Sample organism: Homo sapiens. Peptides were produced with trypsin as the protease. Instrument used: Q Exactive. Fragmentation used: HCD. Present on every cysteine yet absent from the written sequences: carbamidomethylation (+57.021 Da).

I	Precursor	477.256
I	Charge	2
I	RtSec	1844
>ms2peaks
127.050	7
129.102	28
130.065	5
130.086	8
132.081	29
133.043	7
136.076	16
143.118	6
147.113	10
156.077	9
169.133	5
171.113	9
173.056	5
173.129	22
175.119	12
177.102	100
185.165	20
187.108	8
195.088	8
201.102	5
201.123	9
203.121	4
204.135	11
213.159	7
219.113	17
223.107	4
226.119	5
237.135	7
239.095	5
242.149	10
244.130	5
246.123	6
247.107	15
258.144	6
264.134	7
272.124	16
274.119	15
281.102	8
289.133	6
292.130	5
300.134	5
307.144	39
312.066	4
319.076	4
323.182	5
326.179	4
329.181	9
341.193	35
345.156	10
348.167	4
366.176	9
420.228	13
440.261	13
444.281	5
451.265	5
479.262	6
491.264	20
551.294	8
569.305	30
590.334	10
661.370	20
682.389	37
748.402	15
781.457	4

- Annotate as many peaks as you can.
  y1 +K at 147.113 | y2 +G at 204.135 | y3 +H at 341.193 | y4 +V at 440.261 | y5 +E at 569.305 | y6 +I at 682.389 | y7 +V at 781.457 | b2 +GD at 173.056 | b3 +V at 272.124 | y1-18 at 129.102 | y1-17 at 130.086 | y2-17 at 187.108 | y3-18 at 323.182 | y5-18 at 551.294 | a3 at 244.130 | int. EVH-18 at 348.167 | int. EVH at 366.176 | int. IEVH at 479.262

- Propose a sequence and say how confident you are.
    GDVIEVHGK [confident, 99%]

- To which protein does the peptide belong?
  Alpha-crystallin B chain (CRYAB, P02511), residues 95 to 103.

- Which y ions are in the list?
  y1, y2, y3, y4, y5, y6 and y7.

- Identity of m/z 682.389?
  Peak m/z 682.389 -> y6: the last 6 residues (IEVHGK), charge 1+.